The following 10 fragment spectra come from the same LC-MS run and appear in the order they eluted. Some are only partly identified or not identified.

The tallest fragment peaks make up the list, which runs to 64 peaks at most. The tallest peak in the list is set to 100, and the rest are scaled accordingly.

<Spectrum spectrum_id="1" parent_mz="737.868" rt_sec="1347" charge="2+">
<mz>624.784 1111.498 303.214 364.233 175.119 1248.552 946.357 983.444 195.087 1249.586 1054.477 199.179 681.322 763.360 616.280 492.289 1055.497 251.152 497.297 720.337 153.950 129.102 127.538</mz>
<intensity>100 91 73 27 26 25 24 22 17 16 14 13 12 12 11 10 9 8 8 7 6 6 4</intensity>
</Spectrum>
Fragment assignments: y1+ +R (175.119), y2+ +K (303.214), y6+ (763.360), y8+ +GY (983.444), y9+ +A (1054.477), y10+ +G (1111.498), y11+ +H (1248.552), y11++ (624.784), y12++ +I (681.322), b3+ +IIH (364.233), b5+ +GA (492.289), y11-NH3++ (616.280), a2+ (199.179), internal HG (195.087), internal IH (251.152)
Peptide candidates:
1. IIHGAGYSEEDKR [almost certain]
Cleavages seen: 8 of 12; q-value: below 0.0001

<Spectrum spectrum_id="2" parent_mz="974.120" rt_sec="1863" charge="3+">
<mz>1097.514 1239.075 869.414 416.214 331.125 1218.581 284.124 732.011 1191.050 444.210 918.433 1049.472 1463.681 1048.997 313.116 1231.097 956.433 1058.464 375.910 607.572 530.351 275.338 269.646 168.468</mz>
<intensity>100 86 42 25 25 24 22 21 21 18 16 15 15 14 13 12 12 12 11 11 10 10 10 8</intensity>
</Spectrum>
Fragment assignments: y8+ (918.433), y14+ (1463.681), y21++ (1048.997), y22++ +P (1097.514), y25++ +PGE (1239.075), b4+ (331.125), b5+ +L (444.210), y19-NH3++ (956.433), b4-H2O+ (313.116), a5+ (416.214), internal PGE (284.124)
Peptide candidates:
1. GASDLPGEPPAEGAAHTASSAQADC(+57.02)TARPK [about even]

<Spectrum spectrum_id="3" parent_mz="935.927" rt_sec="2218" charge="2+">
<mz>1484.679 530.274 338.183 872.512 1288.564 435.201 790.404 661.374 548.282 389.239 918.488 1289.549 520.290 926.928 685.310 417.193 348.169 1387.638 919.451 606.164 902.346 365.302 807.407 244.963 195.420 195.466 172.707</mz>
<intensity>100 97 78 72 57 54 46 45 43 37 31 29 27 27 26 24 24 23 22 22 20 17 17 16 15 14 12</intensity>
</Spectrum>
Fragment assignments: y2+ +YR (338.183), y5+ +TMD (685.310), y12+ (1288.564), y13+ +V (1387.638), y14+ +P (1484.679), y3-H2O+ (435.201), precursor-H2O++ (926.928)
Peptide candidates:
1. EEKPVGGLSSSDTMDYR [highly likely]
Cleavages seen: 5 of 16; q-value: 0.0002

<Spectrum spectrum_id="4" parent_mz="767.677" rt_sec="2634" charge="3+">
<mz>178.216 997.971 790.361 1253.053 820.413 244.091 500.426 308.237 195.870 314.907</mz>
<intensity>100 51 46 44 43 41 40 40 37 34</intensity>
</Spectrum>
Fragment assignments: y6+ (820.413), y14++ (790.361), b2+ +EN (244.091)
Peptide candidates:
1. ENFMTVDQDGSGTVEHHELR [about even]

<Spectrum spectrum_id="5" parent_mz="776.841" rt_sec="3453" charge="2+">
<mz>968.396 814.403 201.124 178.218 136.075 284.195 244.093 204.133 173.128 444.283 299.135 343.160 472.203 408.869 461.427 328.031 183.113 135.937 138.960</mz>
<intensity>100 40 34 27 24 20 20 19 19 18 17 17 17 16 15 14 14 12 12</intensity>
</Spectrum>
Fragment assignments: y8+ (968.396), b3+ +DLN (343.160), b4+ +E (472.203), a2+ (201.124), internal NE (244.093), Imm-Y (136.075)
Peptide candidates:
1. DLNELPEYSDDSR [highly likely]
Cleavages seen: 3 of 12; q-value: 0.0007

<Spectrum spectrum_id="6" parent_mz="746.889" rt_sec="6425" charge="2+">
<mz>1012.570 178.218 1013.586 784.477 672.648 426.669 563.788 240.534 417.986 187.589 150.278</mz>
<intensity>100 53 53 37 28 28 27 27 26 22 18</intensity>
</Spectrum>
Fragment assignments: y6+ (784.477), y8+ +PM (1012.570)
Peptide candidates:
1. (-17.03)-QGPTNPMLFHLVR [about even]

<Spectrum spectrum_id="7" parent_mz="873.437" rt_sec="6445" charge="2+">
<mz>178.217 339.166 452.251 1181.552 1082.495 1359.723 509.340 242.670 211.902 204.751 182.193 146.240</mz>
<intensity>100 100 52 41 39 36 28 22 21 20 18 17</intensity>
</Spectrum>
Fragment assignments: y9+ (1082.495), y10+ +V (1181.552), b3+ +(-17.03)-QVQ (339.166), b4+ +L (452.251)
Peptide candidates:
1. (-17.03)-QVQLLVSNQDVDNYK [highly likely]
Cleavages seen: 4 of 14; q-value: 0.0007

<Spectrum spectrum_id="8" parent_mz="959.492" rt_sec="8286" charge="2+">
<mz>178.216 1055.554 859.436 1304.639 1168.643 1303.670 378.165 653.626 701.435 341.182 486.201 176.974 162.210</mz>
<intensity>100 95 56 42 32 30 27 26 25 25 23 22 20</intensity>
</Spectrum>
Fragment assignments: y8+ (859.436), y10+ +PV (1055.554), y11+ +L (1168.643), b3+ +VDY (378.165), internal PMDAA (486.201)
Peptide candidates:
1. VDYIMQLPVPMDAALNK [highly likely]
Cleavages seen: 4 of 16; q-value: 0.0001

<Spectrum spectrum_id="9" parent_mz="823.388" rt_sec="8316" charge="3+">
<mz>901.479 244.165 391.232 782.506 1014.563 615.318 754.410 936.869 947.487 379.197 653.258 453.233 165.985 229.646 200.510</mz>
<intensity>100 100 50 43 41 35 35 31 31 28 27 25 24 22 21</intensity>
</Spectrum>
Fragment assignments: y2+ +PK (244.165), y3+ +F (391.232), y6+ +SYL (754.410), y7+ +F (901.479), y8+ +I (1014.563), b4-H2O+ (379.197), b6-H2O+ (615.318)
Peptide candidates:
1. EGPLVHVAC(+57.02)C(+57.02)C(+57.02)GNIFSYLFPK [highly likely]
Cleavages seen: 5 of 20; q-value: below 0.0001

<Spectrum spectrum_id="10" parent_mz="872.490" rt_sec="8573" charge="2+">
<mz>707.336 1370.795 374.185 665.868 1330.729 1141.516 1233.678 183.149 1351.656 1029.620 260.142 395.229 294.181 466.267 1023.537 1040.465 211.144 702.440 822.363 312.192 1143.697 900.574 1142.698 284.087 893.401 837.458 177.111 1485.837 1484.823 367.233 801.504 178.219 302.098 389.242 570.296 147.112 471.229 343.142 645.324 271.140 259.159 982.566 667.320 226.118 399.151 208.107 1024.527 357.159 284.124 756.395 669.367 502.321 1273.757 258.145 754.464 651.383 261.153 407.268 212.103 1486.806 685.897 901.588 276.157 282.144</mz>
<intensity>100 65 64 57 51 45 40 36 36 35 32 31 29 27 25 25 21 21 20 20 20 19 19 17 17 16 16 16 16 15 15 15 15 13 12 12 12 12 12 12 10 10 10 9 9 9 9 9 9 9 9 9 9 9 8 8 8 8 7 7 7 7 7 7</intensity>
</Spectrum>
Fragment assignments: y1+ +K (147.112), y2+ +E (276.157), y3+ +L (389.242), y4+ +L (502.321), y6+ +SL (702.440), y7+ +V (801.504), y8+ +V (900.574), y9+ +E (1029.620), y10+ +L (1142.698), y11+ +M (1273.757), y12+ +P (1370.795), y12++ (685.897), y13+ +N (1484.823), b2+ +MK (260.142), b3+ +N (374.185), b4+ +P (471.229), y2-H2O+ (258.145), b3-NH3+ (357.159), b9-H2O+ (1024.527), b12-H2O++ (669.367), internal NPM (343.142), internal PMLEV (570.296), y10+ 13C (1143.697), y13+ 13C (1485.837)
Peptide candidates:
1. MKNPMLEVVSLLLEK [almost certain]
Cleavages seen: 12 of 14; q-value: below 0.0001

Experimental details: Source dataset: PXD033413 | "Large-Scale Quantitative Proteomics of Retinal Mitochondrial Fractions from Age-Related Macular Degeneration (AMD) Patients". The sample was sourced from Homo sapiens. Experimental condition: material: retinal pigment epithelium, organelle-enriched fraction; clinical group: no AMD (Minnesota Grading System stage 1). Protein cleavage by trypsin. Instrument of acquisition: Orbitrap Fusion Lumos.